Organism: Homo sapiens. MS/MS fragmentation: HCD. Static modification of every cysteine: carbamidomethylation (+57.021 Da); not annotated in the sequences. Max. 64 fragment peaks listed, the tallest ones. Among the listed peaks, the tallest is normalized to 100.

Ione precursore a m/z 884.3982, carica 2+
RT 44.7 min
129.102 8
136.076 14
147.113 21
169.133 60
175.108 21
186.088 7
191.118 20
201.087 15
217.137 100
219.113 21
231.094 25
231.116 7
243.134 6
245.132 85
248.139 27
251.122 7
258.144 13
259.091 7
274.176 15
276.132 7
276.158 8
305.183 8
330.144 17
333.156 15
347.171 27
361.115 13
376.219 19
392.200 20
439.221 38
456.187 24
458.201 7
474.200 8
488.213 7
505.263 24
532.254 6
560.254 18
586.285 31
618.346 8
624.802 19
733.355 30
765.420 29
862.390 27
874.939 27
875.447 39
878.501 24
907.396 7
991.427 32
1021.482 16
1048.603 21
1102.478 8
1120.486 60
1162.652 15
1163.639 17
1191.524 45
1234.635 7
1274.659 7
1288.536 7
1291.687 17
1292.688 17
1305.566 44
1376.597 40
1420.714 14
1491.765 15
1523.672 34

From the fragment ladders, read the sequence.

In neutral form, the 2+ precursor at m/z 884.3982 has a mass of 1766.782 Da.

Series: y; read from: C-terminus; start: water plus a proton (19.018):
y1 147.113: +128.095 = K
y2 276.158: +129.045 = E
y3 439.221: +163.063 = Y
y4 586.285: +147.064 = F
y5 733.355: +147.070 = F
y6 862.390: +129.035 = E
y7 991.427: +129.037 = E
y8 1120.486: +129.059 = E
y9 1191.524: +71.038 = A
y10 1305.566: +114.042 = N
y11 1376.597: +71.031 = A
y12 1523.672: +147.075 = F
From the last y ion to the intact peptide (MH+): 244.12 = a gap that fits F + P, or L/I + M (order open)

b series, N-terminal end first, starting from the mass of a proton (1.007):
b2 245.132: +244.125 = a gap that fits F + P, or L/I + M (order open)
b3 392.200: +147.068 = F

These singly charged ions give only part of the sequence: (244.125 Da)FANAEEEFFYEK.

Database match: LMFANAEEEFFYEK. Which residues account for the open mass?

- LM: calculated 244.125, observed 244.125
Peptide mass: 1766.786 Da (calculated).

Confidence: confident
Peak identities: {"a2": 217.137, "b2": 245.132, "y8": 1120.486, "y9": 1191.524, "y10": 1305.566, "y11": 1376.597, "y3": 439.221, "y12": 1523.672, "y7": 991.427, "y4": 586.285, "y5": 733.355, "y6": 862.390, "FA internal": 219.113, "y1": 147.113, "FA-28 internal": 191.118, "b3": 392.200, "b5-17": 560.254, "AE internal": 201.087, "FAN internal": 333.156, "imm(Y)": 136.076, "y2-18": 258.144, "y1-18": 129.102, "y2": 276.158, "y8-18": 1102.478, "y10-17": 1288.536, "AN internal": 186.088, "EE internal": 259.091}
Likely co-fragmented peptide: QFAEENGLLFLEASAK/2 at m/z 883.95, with b2 276.132, y3 305.183, b3 347.171, y4 376.219, y5 505.263, y6 618.346, y7 765.420, y8 878.501, y10 1048.603, y11 1162.652, y12 1291.687, y14 1491.765